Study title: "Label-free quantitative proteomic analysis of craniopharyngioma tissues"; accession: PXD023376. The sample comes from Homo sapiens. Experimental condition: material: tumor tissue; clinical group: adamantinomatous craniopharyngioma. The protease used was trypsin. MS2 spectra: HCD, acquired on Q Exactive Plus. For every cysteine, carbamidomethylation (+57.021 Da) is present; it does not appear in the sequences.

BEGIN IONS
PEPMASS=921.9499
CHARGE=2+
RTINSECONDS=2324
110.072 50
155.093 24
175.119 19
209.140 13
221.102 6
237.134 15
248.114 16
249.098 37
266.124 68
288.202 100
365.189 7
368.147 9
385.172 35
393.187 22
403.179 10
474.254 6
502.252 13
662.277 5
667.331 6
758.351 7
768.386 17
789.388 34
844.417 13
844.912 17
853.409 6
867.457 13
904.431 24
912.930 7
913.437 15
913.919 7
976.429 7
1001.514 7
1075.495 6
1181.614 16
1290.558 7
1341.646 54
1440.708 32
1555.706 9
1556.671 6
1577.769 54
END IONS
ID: HQHVCSNLVTTYDLR
Estimated confidence: confident, 99%
Mods: only the fixed ones
Elemental formula: C78H123N25O25S
Explained intensity: 86%
Bond coverage: 10 of 14
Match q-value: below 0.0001
Source protein: Extracellular matrix organizing protein FRAS1 (FRAS1, Q86XX4)
Location: 3370-3384
Protein's organism: Homo sapiens
Neutral mass: 1841.885 Da
Stretches of unproven order: S6-L8, T11-D13
Annotated peaks:
imm. H: 110.072
y1+: 175.119
HV-CO internal: 209.140
HV internal: 237.134
b2-H2O+: 248.114
b2-NH3+: 249.098
b2+: 266.124
y2+: 288.202
QHV internal: 365.189
b3-H2O+: 385.172
b3+: 403.179
a4+: 474.254
b4+: 502.252
b5+: 662.277
y5+: 667.331
y6+: 768.386
y13++: 789.388
y14-H2O++: 844.417
y14-NH3++: 844.912
y14++: 853.409
y7+: 867.457
precursor-H2O++: 912.930
precursor-NH3++: 913.437
b8+: 976.429
b9+: 1075.495
y10+: 1181.614
y11+: 1341.646
y12+: 1440.708
b13+: 1555.706
y13+: 1577.769